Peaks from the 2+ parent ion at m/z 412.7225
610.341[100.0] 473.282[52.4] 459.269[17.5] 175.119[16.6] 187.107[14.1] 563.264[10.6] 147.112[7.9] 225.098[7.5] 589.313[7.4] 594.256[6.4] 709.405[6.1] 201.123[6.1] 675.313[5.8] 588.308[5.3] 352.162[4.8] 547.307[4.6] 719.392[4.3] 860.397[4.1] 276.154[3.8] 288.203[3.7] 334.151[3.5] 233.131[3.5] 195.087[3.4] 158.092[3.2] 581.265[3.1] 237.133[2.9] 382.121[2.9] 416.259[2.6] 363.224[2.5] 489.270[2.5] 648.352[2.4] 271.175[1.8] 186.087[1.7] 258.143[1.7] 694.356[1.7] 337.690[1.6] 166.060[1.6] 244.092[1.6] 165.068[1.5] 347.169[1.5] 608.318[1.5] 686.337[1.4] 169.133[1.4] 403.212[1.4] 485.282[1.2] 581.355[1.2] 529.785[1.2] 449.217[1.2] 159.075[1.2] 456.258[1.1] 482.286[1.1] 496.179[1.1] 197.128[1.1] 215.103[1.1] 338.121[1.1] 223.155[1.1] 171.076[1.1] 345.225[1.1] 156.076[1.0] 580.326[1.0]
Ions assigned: y1 +R at 175.12, y2 +L at 288.20, y3 +Q at 416.26, y4 +G at 473.28, y5 +H at 610.34, y6 +V at 709.41, b2 +DV at 215.10, b3 +H at 352.16, y1-NH3 at 158.09, y2-NH3 at 271.18, y4-NH3 at 456.26, b3-H2O at 334.15, a2 at 187.11, GQ internal at 186.09, HG internal at 195.09, VH internal at 237.13
Candidate peptides:
* DVHGQLR: 0.99
PTMs: none
Monoisotopic mass: 823.4300 Da
Mass error: +0.5 ppm
Bonds covered: 6 of 6
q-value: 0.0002
From protein: Elongator complex protein 6 (ELP6, Q0PNE2)
Position in protein: 220-226
Protein's organism: Homo sapiens

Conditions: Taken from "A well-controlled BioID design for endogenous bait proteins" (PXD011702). The origin of the sample is Homo sapiens. Experimental condition: strain: HCT116; material: cells; treatment: doxorubicin and biotin; dose: doxorubicin 1 µM; biotin 50 µM; time: 24 h; medium: McCoy's 5A with dialyzed FBS; extract: streptavidin enrichment of biotinylated proteins. The enzyme used for digestion was trypsin. The peptides were measured on Q Exactive. Fragment peaks have been charge-reduced to 1+ wherever their charge could be determined.